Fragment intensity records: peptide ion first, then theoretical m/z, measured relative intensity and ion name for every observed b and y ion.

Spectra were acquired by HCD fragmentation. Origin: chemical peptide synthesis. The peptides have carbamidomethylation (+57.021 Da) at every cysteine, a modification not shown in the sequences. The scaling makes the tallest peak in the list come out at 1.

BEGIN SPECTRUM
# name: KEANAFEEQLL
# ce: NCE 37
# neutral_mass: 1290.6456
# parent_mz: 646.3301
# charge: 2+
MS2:
(132.102 0.47) "y1+"
(245.186 0.51) "y2+"
(258.145 0.05) "b2+"
(329.182 0.13) "b3+"
(331.169 0.08) "b6++"
(395.690 0.06) "b7++"
(443.225 0.16) "b4+"
(514.262 0.64) "b5+"
(661.330 0.72) "b6+"
(790.373 1.00) "b7+"
(919.416 0.56) "b8+"
(1047.474 0.64) "b9+"
(1160.558 0.06) "b10+"
END SPECTRUM

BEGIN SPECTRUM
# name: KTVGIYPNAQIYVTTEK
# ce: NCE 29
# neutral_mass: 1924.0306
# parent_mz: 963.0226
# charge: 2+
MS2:
(147.113 0.08) "y1+"
(230.150 0.06) "b2+"
(276.155 0.08) "y2+"
(329.218 0.08) "b3+"
(377.203 0.14) "y3+"
(386.240 0.05) "b4+"
(478.251 0.31) "y4+"
(499.324 0.41) "b5+"
(536.793 0.03) "b10++"
(577.319 0.13) "y5+"
(593.335 0.05) "b11++"
(632.333 0.08) "y11++"
(662.387 0.48) "b6+"
(674.867 0.04) "b12++"
(713.864 0.07) "y12++"
(724.401 0.03) "b13++"
(740.383 0.25) "y6+"
(759.440 0.03) "b7+"
(848.451 0.03) "y15++"
(853.467 0.07) "y7+"
(873.483 0.03) "b8+"
(889.970 0.01) "b16++"
(898.975 0.02) "y16++"
(944.520 0.03) "b9+"
(981.525 0.06) "y8+"
(1052.562 0.07) "y9+"
(1072.579 0.07) "b10+"
(1166.605 0.06) "y10+"
(1185.663 0.11) "b11+"
(1263.658 1.00) "y11+"
(1348.726 0.06) "b12+"
(1426.721 0.49) "y12+"
(1447.794 0.08) "b13+"
(1539.805 0.05) "y13+"
(1548.842 0.02) "b14+"
(1596.827 0.17) "y14+"
(1695.895 0.05) "y15+"
(1778.932 0.01) "b16+"
(1796.943 0.04) "y16+"
END SPECTRUM

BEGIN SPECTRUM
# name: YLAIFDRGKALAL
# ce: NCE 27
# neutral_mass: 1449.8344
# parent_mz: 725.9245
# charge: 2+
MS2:
(132.102 0.29) "y1+"
(203.139 0.18) "y2+"
(277.155 1.00) "b2+"
(316.223 0.07) "y3+"
(348.192 0.76) "b3+"
(387.260 0.05) "y4+"
(461.276 0.11) "b4+"
(552.332 0.12) "y10++"
(568.317 0.25) "b10++"
(587.851 0.38) "y11++"
(624.859 0.45) "b11++"
(644.393 0.15) "y12++"
(660.377 0.33) "b12++"
(728.478 0.12) "y7+"
(843.505 0.11) "y8+"
(990.573 0.38) "y9+"
(1064.589 0.18) "b9+"
(1103.657 0.17) "y10+"
(1135.626 0.15) "b10+"
(1174.694 0.48) "y11+"
END SPECTRUM

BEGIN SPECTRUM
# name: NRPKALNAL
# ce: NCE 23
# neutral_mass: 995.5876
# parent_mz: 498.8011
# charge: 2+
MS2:
(132.102 0.12) "y1+"
(203.139 0.17) "y2+"
(271.151 0.40) "b2+"
(317.182 0.13) "y3+"
(368.204 0.08) "b3+"
(397.735 0.21) "b7++"
(433.254 1.00) "b8++"
(496.299 0.13) "b4+"
(567.336 0.22) "b5+"
(680.420 0.45) "b6+"
(726.451 0.22) "y7+"
(794.463 0.11) "b7+"
END SPECTRUM

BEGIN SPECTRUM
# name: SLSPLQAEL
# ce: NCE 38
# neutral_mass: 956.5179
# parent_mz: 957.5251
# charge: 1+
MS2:
(132.102 0.18) "y1+"
(201.123 1.00) "b2+"
(261.145 0.10) "y2+"
(288.155 0.71) "b3+"
(332.182 0.06) "y3+"
(385.208 0.33) "b4+"
(460.240 0.17) "y4+"
(498.292 0.16) "b5+"
(670.377 0.17) "y6+"
(697.388 0.07) "b7+"
END SPECTRUM

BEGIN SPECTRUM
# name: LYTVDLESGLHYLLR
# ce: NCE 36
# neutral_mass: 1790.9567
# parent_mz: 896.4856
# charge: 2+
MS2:
(175.119 0.29) "y1+"
(277.155 0.76) "b2+"
(288.203 0.15) "y2+"
(378.202 0.35) "b3+"
(401.287 0.18) "y3+"
(479.777 0.08) "y8++"
(564.350 0.24) "y4+"
(592.298 0.04) "b5+"
(600.840 0.03) "y10++"
(658.354 0.03) "y11++"
(701.409 0.33) "y5+"
(707.888 0.02) "y12++"
(814.493 0.13) "y6+"
(871.515 0.38) "y7+"
(958.547 1.00) "y8+"
(1087.589 0.77) "y9+"
(1200.674 0.67) "y10+"
(1228.621 0.05) "b11+"
(1315.700 0.98) "y11+"
(1414.769 0.31) "y12+"
(1515.817 0.30) "y13+"
END SPECTRUM

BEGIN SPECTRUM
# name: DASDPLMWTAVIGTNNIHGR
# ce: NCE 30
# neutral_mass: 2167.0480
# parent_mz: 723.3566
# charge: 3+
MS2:
(175.119 0.07) "y1+"
(187.071 0.63) "b2+"
(232.140 0.13) "y2+"
(274.103 0.12) "b3+"
(369.199 0.19) "y3+"
(389.130 0.11) "b4+"
(434.723 0.06) "y8++"
(482.283 0.08) "y4+"
(491.265 0.10) "y9++"
(540.799 0.07) "y10++"
(576.318 0.09) "y11++"
(596.326 0.06) "y5+"
(599.267 0.07) "b6+"
(626.841 0.08) "y12++"
(710.369 0.13) "y6+"
(719.881 0.18) "y13++"
(730.308 0.09) "b7+"
(785.401 0.18) "y14++"
(811.417 0.15) "y7+"
(841.943 0.06) "y15++"
(868.438 1.00) "y8+"
(890.470 0.37) "y16++"
(981.522 0.60) "y9+"
(991.499 0.03) "y18++"
(1080.591 0.30) "y10+"
(1151.628 0.28) "y11+"
(1252.676 0.23) "y12+"
(1438.755 0.15) "y13+"
END SPECTRUM

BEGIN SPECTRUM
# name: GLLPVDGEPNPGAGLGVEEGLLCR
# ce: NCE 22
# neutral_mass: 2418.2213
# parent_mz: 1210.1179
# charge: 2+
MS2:
(175.119 0.04) "y1+"
(284.197 0.04) "b3+"
(335.150 0.04) "y2+"
(595.345 0.14) "b6+"
(618.339 0.06) "y5+"
(781.409 0.32) "b8+"
(819.917 0.07) "y16++"
(876.424 0.09) "y7+"
(912.949 0.14) "y18++"
(992.505 0.21) "b10+"
(1032.514 0.09) "y9+"
(1068.523 1.00) "y21++"
(1125.065 0.19) "y22++"
(1202.620 0.12) "y11+"
(1217.616 0.08) "b13+"
(1273.657 0.04) "y12+"
(1387.722 0.08) "b15+"
(1427.731 0.30) "y14+"
(1638.827 0.42) "y16+"
(1824.891 0.13) "y18+"
END SPECTRUM

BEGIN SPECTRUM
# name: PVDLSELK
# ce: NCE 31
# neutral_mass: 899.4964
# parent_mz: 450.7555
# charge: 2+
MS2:
(147.113 0.29) "y1+"
(197.128 0.29) "b2+"
(260.197 0.31) "y2+"
(312.155 0.24) "b3+"
(389.239 0.04) "y3+"
(425.239 0.08) "b4+"
(476.271 0.16) "y4+"
(512.271 0.05) "b5+"
(589.356 0.20) "y5+"
(641.314 0.06) "b6+"
(704.383 1.00) "y6+"
(754.398 0.02) "b7+"
(803.451 0.55) "y7+"
END SPECTRUM

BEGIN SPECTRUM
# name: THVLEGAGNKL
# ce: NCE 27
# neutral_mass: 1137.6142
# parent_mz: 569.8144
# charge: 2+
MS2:
(132.102 0.06) "y1+"
(239.114 1.00) "b2+"
(260.197 0.11) "y2+"
(338.182 0.59) "b3+"
(374.240 0.03) "y3+"
(431.261 0.06) "y4+"
(451.266 0.15) "b4+"
(502.298 0.03) "y5+"
(504.267 0.09) "b10++"
(519.291 0.25) "y10++"
(559.320 0.19) "y6+"
(580.309 0.18) "b5+"
(637.330 0.04) "b6+"
(688.362 0.24) "y7+"
(708.367 0.16) "b7+"
(765.389 0.10) "b8+"
(801.446 0.59) "y8+"
(879.432 0.19) "b9+"
(900.515 0.93) "y9+"
(1007.527 0.02) "b10+"
END SPECTRUM

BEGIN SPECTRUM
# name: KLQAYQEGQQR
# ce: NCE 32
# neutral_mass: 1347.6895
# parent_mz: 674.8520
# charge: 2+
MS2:
(175.119 0.14) "y1+"
(242.186 0.21) "b2+"
(303.178 0.07) "y2+"
(370.245 0.21) "b3+"
(373.183 0.01) "y6++"
(431.227 0.05) "b7++"
(431.236 0.05) "y3+"
(441.282 0.15) "b4+"
(454.715 0.02) "y7++"
(488.258 0.45) "y4+"
(554.263 0.07) "y9++"
(604.345 0.11) "b5+"
(610.805 0.04) "y10++"
(617.300 0.36) "y5+"
(732.404 0.05) "b6+"
(745.359 0.50) "y6+"
(861.446 0.07) "b7+"
(908.422 0.79) "y7+"
(918.468 0.02) "b8+"
(979.459 1.00) "y8+"
(1046.526 0.02) "b9+"
(1107.518 0.94) "y9+"
(1174.585 0.02) "b10+"
(1220.602 0.51) "y10+"
END SPECTRUM

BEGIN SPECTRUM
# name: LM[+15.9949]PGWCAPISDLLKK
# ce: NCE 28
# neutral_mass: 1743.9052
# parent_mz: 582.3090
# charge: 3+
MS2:
(147.113 0.02) "y1+"
(251.192 0.01) "y4++"
(261.127 0.19) "b2+"
(275.208 0.02) "y2+"
(352.221 0.01) "y6++"
(388.292 0.01) "y3+"
(415.201 0.01) "b4+"
(457.289 0.10) "y8++"
(492.808 0.01) "y9++"
(501.376 0.02) "y4+"
(572.823 0.01) "y10++"
(601.280 0.01) "b5+"
(616.403 0.01) "y5+"
(665.863 0.03) "y11++"
(694.374 0.03) "y12++"
(703.435 0.05) "y6+"
(742.900 1.00) "y13++"
(761.311 0.02) "b6+"
(816.418 0.02) "y14++"
(816.519 0.02) "y7+"
(832.348 0.03) "b7+"
(913.572 0.15) "y8+"
(984.609 0.03) "y9+"
(1144.639 0.02) "y10+"
(1244.544 0.01) "b11+"
(1330.719 0.01) "y11+"
(1387.740 0.01) "y12+"
END SPECTRUM